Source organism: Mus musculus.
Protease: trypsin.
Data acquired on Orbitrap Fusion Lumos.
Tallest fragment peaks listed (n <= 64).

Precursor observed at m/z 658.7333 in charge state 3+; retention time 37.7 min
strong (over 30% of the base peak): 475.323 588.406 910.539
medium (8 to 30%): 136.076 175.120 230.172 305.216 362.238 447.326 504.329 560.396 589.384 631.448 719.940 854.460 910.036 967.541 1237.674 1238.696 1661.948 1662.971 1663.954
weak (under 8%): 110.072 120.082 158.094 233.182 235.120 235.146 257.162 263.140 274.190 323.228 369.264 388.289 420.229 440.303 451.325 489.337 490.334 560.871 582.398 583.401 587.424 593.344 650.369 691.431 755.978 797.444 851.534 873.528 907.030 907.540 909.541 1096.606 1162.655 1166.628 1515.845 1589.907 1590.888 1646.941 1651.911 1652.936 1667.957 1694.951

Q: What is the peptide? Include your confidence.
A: [TMTpro]-K[TMTpro]AAQLGFGGVYVR
Certainty: very strong

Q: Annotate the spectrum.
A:
175.120  y1
274.190  y2
593.344  y5
650.369  y6
797.444  y7
854.460  y8
967.541  y9
1166.628  y11
1237.674  y12
369.264  b1²⁺
440.303  b3²⁺
504.329  b4²⁺
560.871  b5²⁺
589.384  b6²⁺
691.431  b8²⁺
719.940  b9²⁺
158.094  y1-NH3
257.162  y2-NH3
420.229  y3-NH3
120.082  immonium F
136.076  immonium Y
305.216  tag ion

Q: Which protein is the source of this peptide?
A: Isobutyryl-CoA dehydrogenase, mitochondrial (Acad8, Q9D7B6), residues 78 to 90.

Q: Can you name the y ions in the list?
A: y1, y2, y5, y6, y7, y8, y9, y11 and y12.